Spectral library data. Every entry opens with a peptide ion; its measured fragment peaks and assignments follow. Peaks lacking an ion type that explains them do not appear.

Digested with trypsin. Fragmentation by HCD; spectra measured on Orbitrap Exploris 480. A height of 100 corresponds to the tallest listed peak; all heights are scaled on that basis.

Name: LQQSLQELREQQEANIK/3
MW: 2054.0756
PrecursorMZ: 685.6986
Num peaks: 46
129.102 30 y_1-H2O
130.086 13 y_1-NH3
147.112 33 y_1
173.129 6 internal-SL-CO
201.124 4 internal-SL
214.155 8 a_2
216.098 8 internal-QS
225.123 34 b_2-NH3
240.098 12 internal-QE-H2O
242.150 77 b_2
257.126 8 internal-QQ
258.110 4 internal-QE
260.197 17 y_2
311.173 4 internal-QSL-H2O
329.183 5 internal-QSL
357.213 6 y_3-NH3
370.209 8 b_3
374.238 12 y_3
440.221 4 b_4-NH3
445.276 14 y_4
457.240 5 b_4
558.290 6 y_9 2+
574.315 5 y_5
614.833 17 y_10 2+
677.350 5 b_11 2+
679.359 24 y_11 2+
702.374 6 y_6
734.379 4 y_12-H2O 2+
743.386 27 y_12 2+
799.929 18 y_13 2+
834.426 6 y_14-H2O 2+
834.932 11 y_14-NH3 2+
843.444 52 y_14 2+
843.944 64 y_14 2+ iso1
889.945 5 b_15-NH3 2+
890.451 8 b_15-NH3 2+ iso1
898.473 14 y_15-H2O 2+
898.961 45 y_15-NH3 2+
907.474 100 y_15 2+
954.986 7 b_16 2+
962.987 23 y_16-NH3 2+
971.505 8 y_16 2+
972.006 10 y_16 2+ iso1
1115.574 4 y_9
1340.658 4 y_11-NH3
1357.690 4 y_11
How sure: 0.99

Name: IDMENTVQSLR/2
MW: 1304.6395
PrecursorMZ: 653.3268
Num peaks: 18
129.113 6 imm. R
175.119 37 y_1
201.123 32 a_2
229.118 62 b_2
360.159 12 b_3
375.133 7 internal-MEN
375.235 33 y_3
376.119 9 internal-DME
503.296 41 y_4
602.360 40 y_5
703.408 38 y_6
799.448 11 y_7-H2O
800.430 13 y_7-NH3
817.453 100 y_7
946.493 61 y_8
1077.531 51 y_9
1174.554 8 y_10-H2O
1192.558 61 y_10
How sure: 0.99